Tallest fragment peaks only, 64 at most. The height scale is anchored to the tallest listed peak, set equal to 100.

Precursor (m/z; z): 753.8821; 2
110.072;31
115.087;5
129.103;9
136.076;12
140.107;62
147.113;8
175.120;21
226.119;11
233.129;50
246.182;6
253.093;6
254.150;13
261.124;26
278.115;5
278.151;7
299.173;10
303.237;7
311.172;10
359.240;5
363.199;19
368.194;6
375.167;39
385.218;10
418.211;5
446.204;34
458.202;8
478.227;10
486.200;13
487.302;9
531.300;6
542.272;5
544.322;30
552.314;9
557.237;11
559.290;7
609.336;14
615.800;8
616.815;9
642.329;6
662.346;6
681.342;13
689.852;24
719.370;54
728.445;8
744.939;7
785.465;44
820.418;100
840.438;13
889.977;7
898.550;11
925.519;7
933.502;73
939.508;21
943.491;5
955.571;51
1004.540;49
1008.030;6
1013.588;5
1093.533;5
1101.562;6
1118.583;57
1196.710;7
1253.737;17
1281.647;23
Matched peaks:
  175.120 y1 +R
  363.199 y3 +ST
  478.227 y4 +D
  662.346 y5 +K(prop)
  719.370 y6 +G
  820.418 y7 +T
  933.502 y8 +L
  1004.540 y9 +A
  1118.583 y10 +N
  1281.647 y11 +Y
  689.852 y12 2+ +P
  226.119 b3 +GAP
  1101.562 y10-NH3
  681.342 y12-NH3 2+
  486.200 b5-NH3
  557.237 b6-NH3
  233.129 internal-PY-CO
  261.124 internal-PY
  278.115 internal-YN
  299.173 internal-NAL
  375.167 internal-PYN
  446.204 internal-APYN
  559.290 internal-PYNAL
  136.076 immonium Y
Peptide: GAPYNALTGK(prop)DSTR 90%
Modified residues: propionylation on K10
Molecular formula: C64H103N19O23
Calculated monoisotopic mass: 1505.7474 Da
Share of listed intensity explained: 57%
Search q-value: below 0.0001
Protein: Neudesin (NENF, Q9UMX5)
Protein positions: 85-98
Stretches of unproven order: G1-A2, S12-T13

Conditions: Biological source: Homo sapiens. Recorded for this sample: strain: U2OS; material: cells (histone gel bands from total extract). Cleaved with trypsin. Fragmentation: HCD; instrument: Q Exactive HF.